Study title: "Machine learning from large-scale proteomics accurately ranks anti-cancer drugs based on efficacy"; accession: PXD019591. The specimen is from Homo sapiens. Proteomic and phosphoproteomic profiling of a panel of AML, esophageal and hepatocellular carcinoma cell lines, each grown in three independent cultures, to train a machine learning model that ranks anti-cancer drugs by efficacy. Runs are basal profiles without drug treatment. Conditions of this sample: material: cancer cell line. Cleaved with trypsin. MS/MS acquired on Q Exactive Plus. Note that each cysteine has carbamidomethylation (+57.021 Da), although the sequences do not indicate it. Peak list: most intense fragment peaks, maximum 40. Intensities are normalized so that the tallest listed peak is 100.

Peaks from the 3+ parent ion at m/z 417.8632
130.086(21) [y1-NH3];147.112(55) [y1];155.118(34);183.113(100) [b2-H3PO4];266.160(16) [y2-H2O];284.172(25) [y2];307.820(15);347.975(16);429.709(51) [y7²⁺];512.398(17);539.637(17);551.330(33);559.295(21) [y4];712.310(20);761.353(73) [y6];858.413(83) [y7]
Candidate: IS[+79.9663]LPSDFQHK [0.99]
Molecular formula: C53H83N14O19P; Explained intensity: 75%; Bonds covered: 5 of 9; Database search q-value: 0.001; Residues the ladder does not order: I1-L3, S5-D6, F7-Q8